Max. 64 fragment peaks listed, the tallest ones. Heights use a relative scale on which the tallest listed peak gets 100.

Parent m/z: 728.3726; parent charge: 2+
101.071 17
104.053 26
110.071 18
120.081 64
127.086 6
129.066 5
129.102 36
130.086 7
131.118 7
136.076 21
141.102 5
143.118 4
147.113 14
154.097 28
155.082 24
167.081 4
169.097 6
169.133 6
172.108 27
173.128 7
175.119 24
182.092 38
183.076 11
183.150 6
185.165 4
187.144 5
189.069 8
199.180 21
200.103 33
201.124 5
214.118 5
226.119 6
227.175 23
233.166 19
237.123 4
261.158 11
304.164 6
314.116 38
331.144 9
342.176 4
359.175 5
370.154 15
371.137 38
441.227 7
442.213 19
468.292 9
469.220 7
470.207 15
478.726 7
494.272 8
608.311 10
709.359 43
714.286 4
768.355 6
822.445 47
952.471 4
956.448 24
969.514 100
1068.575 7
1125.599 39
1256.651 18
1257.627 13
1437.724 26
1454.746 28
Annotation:
m/z 175.119: y1
m/z 494.272: y4
m/z 608.311: y5
m/z 709.359: y6
m/z 822.445: y7
m/z 969.514: y8
m/z 1068.575: y9
m/z 1125.599: y10
m/z 1256.651: y11
m/z 200.103: b2
m/z 331.144: b3
m/z 182.092: b2-H2O
m/z 183.076: b2-NH3
m/z 314.116: b3-NH3
m/z 370.154: b4-H2O
m/z 371.137: b4-NH3
m/z 469.220: b5-H2O
m/z 470.207: b5-NH3
m/z 101.071: a1
m/z 172.108: a2
m/z 189.069: int MG
m/z 233.166: int FL-CO
m/z 261.158: int FL
m/z 304.164: int GVF
m/z 359.175: int AMGV
m/z 104.053: imm(M)
m/z 120.081: imm(F)
m/z 136.076: imm(Y)
Possible identities:
1. QAMGVFLTNYGVR: confident, 99%
Calculated monoisotopic mass: 1454.7340 Da; Bonds covered: 9 of 12; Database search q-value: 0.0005; Order not fixed by the main ion series: Q1-A2, Y10-V12

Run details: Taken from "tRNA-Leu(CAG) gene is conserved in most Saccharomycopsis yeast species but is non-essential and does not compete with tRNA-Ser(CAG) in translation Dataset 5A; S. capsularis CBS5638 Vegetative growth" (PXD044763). The sample under study is from Saccharomycopsis capsularis. Cells scraped from YPD agar; Preomics iST lysis, LysC/trypsin digestion, with or without iST column fractionation; C18 nanoLC (60 or 180 min gradient) on Q Exactive, data-dependent top-12 HCD. Sample conditions: strain: CBS5638; material: cells; time: 3 days (vegetative growth); medium: YPD agar. Digestion was done with trypsin. The data come from Q Exactive. The peak lists were processed by MaxQuant, which moves fragments of known charge to their 1+ m/z.